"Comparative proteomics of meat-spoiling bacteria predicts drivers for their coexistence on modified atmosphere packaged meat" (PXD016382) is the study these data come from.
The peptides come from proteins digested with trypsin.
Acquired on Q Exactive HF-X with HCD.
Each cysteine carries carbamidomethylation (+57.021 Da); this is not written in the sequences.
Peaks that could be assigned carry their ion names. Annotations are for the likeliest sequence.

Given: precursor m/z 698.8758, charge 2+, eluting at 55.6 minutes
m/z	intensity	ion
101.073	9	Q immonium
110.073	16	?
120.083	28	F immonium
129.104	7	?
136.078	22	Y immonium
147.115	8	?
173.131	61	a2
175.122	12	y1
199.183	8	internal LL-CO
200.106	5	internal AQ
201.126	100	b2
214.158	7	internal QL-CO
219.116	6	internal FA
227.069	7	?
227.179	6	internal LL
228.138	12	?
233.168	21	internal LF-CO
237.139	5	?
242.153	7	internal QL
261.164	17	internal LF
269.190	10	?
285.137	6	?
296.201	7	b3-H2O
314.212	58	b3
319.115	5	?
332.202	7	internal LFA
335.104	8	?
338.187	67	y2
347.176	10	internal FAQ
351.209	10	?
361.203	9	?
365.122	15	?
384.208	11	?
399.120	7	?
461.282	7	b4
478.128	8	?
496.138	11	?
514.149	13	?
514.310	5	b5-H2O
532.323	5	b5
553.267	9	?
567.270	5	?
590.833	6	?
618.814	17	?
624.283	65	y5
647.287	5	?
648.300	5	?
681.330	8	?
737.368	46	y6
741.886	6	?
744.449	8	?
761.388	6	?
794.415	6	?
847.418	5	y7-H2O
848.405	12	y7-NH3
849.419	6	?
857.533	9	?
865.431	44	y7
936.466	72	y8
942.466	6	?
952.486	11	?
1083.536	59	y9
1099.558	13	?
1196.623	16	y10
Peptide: SLLFAQLGNDYR
Reliability: firm, 99%
Calculated mass: 1395.7147 Da; Matched intensity: 73%; Cleavages seen: 8 of 11; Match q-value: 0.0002; Protein match: UDP-N-acetylmuramoyl-L-alanyl-D-glutamate--2,6-diaminopimelate ligase (murE, A0A1D2LWG4)